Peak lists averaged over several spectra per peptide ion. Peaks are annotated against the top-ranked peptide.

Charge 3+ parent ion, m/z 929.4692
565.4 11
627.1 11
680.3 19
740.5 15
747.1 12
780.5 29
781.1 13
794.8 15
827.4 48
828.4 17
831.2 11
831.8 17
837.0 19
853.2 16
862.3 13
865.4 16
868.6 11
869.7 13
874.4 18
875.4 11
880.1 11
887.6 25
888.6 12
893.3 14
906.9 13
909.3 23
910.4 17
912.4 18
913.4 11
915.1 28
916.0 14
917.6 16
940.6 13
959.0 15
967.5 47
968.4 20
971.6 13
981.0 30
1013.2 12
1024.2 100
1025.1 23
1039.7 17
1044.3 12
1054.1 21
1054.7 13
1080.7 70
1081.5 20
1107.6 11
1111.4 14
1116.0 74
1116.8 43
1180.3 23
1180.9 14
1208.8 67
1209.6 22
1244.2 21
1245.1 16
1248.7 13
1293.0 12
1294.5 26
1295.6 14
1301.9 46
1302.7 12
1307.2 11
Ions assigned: 565.4 y4, 680.3 y5 +D, 827.4 y6 +F, 940.6 y7 +L, 1039.7 y8 +V, 1294.5 y11 +PSA, 780.5 y13(2+) +HQ, 837.0 y14(2+) +I, 887.6 y15(2+) +T, 967.5 y16(2+) +C[+57.0215], 1024.2 y17(2+) +L, 1080.7 y18(2+) +I, 1116.0 y19(2+) +A, 1180.3 y20(2+) +Q, 1208.8 y21(2+) +G, 1244.2 y22(2+) +A, 1301.9 y23(2+) +D, 740.5 b8, 747.1 b14(2+), 874.4 b17(2+) +PSA, 981.0 b19(2+) +VL, 1054.1 b20(2+) +F, 828.4 y6+i, 1295.6 y11+i
Proposed sequence: LADAGQAILC[+57.0215]TIHQPSAVLFDQFDR
Chance of being right: 99%
Alternative assignments: none
Elemental formula: C123H192N34O38S | Monoisotopic mass: 2785.3857 Da | Matched intensity: 56% | Cleavages seen: 17 of 24 | Protein's organism: Schizosaccharomyces pombe | Residues whose order the peaks leave open: L1-A2, H13-Q14, P15-A17, Q22-R25

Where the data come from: Sample origin: Schizosaccharomyces pombe. Fragmentation type: CID. Expect fragment mass errors of up to 0.5 m/z.